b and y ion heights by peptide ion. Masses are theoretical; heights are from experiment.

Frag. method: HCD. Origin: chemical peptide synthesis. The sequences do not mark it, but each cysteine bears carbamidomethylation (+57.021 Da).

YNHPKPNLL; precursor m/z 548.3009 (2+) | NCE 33
132.102	8	y1
245.186	13	y2
278.114	15	b2
359.229	2	y3
409.748	42	y7²⁺
415.172	78	b3
426.212	4	b7²⁺
456.282	65	y4
466.769	17	y8²⁺
482.754	18	b8²⁺
512.225	3	b4
584.377	13	y5
640.320	9	b5
681.429	100	y6
818.488	19	y7
851.416	19	b7
932.531	4	y8
964.500	7	b8

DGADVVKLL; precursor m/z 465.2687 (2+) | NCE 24
132.102	65	y1
173.056	47	b2
244.093	41	b3
245.186	37	y2
286.213	3	y5²⁺
343.726	2	y6²⁺
359.120	43	b4
373.281	55	y3
379.245	11	y7²⁺
399.721	13	b8²⁺
458.188	44	b5
472.349	100	y4
557.257	43	b6
571.418	56	y5
685.352	29	b7
686.445	98	y6
757.482	30	y7
798.436	77	b8
814.503	15	y8

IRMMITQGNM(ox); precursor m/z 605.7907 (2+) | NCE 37
166.053	100	y1
270.192	15	b2
280.096	15	y2
337.118	11	y3
373.706	4	b6²⁺
401.233	10	b3
532.273	46	b4
645.357	58	b5
746.405	27	b6
874.464	28	b7
931.485	23	b8
1045.528	28	b9

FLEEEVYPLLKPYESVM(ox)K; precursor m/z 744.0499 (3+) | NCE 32
147.113	12	y1
261.160	100	b2
294.148	35	y2
390.202	18	b3
393.217	5	y3
435.207	5	y7²⁺
480.249	12	y4
499.255	6	y8²⁺
519.245	8	b4
555.797	2	y9²⁺
609.291	5	y5
612.339	2	y10²⁺
648.288	5	b5
660.865	86	y11²⁺
742.397	44	y12²⁺
747.356	4	b6
772.355	3	y6
791.931	14	y13²⁺
856.452	19	y14²⁺
869.407	78	y7
910.419	3	b7
920.974	20	y15²⁺
985.495	33	y16²⁺
997.502	25	y8
1042.037	5	y17²⁺
1110.586	14	y9
1120.556	1	b9
1223.670	5	y10
1320.723	51	y11
1483.786	10	y12
1582.855	1	y13

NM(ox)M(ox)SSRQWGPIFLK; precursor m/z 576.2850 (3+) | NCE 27
147.113	16	y1
260.197	8	y2
262.086	25	b2
309.205	7	y5²⁺
337.715	2	y6²⁺
370.147	6	b6²⁺
407.265	9	y3
430.755	2	y7²⁺
434.176	7	b7²⁺
527.216	2	b8²⁺
555.726	4	b9²⁺
572.835	6	y9²⁺
604.253	6	b10²⁺
616.351	19	y10²⁺
617.402	21	y5
659.867	85	y11²⁺
660.795	12	b11²⁺
674.424	34	y6
733.385	100	y12²⁺
806.902	17	y13²⁺
860.503	15	y7
867.345	5	b7
1110.446	6	b9